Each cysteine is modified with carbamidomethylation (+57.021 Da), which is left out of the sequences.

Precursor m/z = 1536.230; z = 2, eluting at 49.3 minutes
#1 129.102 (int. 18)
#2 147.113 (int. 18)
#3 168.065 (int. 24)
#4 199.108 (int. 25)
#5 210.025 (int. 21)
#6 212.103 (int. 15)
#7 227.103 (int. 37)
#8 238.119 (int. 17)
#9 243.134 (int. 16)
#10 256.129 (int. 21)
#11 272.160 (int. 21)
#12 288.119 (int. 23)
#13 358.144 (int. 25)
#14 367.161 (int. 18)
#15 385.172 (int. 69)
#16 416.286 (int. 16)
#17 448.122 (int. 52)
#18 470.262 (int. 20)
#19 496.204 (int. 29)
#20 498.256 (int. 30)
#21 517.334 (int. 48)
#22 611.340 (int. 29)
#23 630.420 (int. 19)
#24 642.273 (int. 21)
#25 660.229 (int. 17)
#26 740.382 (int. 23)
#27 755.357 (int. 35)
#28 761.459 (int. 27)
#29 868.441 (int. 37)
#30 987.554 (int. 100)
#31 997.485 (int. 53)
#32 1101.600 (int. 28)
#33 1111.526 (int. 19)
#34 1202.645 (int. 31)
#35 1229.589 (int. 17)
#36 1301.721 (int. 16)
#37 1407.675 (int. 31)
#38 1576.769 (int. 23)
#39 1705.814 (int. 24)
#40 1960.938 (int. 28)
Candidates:
  GAEPTGELLEGGPSAECDVTNPEMITAVVK: 99%
Mods: only the fixed ones
Molecular formula: C129H211N33O49S2
Share of listed intensity explained: 82%
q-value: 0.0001
Neutral mass: 3070.445 Da
Order taken from the database: G1-E3, P4-E7, P13-A15, C17-D18, P22-E23, A27-V29
Peak identities: 147.113 = y1+ | 416.286 = y4+ | 517.334 = y5+ | 630.420 = y6+ | 761.459 = y7+ | 987.554 = y9+ | 1101.600 = y10+ | 1202.645 = y11+ | 1301.721 = y12+ | 1576.769 = y14+ | 1705.814 = y15+ | 1960.938 = y18+ | 1407.675 = y27++ | 642.273 = b7+ | 755.357 = b8+ | 868.441 = b9+ | 997.485 = b10+ | 1111.526 = b12+ | 129.102 = y1-H2O+ | 199.108 = int. PT | 212.103 = int. NP | 227.103 = int. EP | 238.119 = int. PTG-H2O | 243.134 = int. EL | 256.129 = int. PTG | 272.160 = int. TAV | 288.119 = int. TGE | 358.144 = int. PEM | 385.172 = int. EPTG | 498.256 = int. PTGEL | 611.340 = int. PTGELL | 660.229 = int. PSAECD

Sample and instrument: Source species: Prevotella intermedia ATCC 25611 = DSM 20706. Proteins were proteolysed with trypsin. Tandem mass spectra were obtained on Orbitrap Fusion Lumos.